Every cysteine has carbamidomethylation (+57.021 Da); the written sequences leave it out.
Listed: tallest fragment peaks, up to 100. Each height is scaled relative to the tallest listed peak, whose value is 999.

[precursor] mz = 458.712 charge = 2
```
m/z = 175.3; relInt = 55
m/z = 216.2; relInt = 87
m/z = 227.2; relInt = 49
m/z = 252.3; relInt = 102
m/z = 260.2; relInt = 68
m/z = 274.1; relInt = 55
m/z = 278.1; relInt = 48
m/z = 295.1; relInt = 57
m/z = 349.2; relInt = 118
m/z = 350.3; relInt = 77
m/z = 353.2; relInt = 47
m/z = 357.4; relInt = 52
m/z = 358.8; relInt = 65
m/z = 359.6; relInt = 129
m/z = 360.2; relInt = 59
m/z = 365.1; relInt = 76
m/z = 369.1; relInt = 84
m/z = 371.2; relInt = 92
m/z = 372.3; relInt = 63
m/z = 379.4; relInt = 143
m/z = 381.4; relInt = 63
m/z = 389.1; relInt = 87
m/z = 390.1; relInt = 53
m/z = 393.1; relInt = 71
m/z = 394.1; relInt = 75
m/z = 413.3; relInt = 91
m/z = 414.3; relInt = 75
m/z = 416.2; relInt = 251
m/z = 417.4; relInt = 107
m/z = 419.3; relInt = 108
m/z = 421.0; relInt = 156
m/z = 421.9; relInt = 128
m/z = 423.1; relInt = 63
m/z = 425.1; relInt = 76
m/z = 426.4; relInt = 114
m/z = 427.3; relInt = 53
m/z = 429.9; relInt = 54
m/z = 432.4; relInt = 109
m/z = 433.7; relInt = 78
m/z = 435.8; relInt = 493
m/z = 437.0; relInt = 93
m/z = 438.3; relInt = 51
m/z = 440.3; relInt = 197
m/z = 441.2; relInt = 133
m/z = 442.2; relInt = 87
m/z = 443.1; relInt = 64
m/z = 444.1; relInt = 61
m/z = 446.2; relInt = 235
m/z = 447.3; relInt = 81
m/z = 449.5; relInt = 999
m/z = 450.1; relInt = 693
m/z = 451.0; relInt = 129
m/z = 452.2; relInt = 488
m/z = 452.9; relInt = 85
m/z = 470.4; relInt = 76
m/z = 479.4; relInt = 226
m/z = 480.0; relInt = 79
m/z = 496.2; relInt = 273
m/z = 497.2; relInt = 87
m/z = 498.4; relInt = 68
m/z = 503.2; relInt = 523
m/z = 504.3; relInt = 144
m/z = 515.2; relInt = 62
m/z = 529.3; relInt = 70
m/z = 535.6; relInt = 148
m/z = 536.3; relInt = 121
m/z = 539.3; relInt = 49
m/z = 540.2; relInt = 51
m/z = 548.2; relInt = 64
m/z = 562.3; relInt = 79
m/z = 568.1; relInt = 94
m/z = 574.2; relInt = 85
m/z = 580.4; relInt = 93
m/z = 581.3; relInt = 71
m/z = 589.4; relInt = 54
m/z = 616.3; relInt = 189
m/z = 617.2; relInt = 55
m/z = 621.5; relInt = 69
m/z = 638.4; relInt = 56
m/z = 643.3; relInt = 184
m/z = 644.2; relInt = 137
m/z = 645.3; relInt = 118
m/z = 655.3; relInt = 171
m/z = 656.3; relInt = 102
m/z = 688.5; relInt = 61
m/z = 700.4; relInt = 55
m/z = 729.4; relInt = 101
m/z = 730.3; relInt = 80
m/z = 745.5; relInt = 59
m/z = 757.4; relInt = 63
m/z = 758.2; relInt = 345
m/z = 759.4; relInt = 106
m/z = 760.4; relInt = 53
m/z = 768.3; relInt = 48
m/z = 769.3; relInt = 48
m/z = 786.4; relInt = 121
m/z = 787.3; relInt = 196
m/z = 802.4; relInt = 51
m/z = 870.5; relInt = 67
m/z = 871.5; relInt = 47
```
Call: ASDFFSSR
How sure: 99%
Modifications: none
Elemental formula: C40H57N11O14
Calculated monoisotopic mass: 915.4086 Da
Backbone bonds with an ion: 5 of 7
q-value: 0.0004
Precursor neutral mass: 915.409 Da
Order taken from the database: A1-S2, S7-R8
Annotated peaks:
| m/z | ion |
|---|---|
| 274.1 | b3 |
| 349.2 | y3 |
| 421.0 | b4 |
| 449.5 | p-H2O 2+ |
| 496.2 | y4 |
| 497.2 | y4 iso1 |
| 568.1 | b5 |
| 643.3 | y5 |
| 655.3 | b6 |
| 758.2 | y6 |
| 759.4 | y6 iso1 |

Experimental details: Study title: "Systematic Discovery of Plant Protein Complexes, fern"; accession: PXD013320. Sample from Ceratopteris richardii. The sample: run type: fraction series; material: frond extract; extract: native extract, size exclusion chromatography. The digest was prepared with trypsin. The peptides were measured on Orbitrap Fusion. Expect fragment mass errors of up to 0.5 m/z.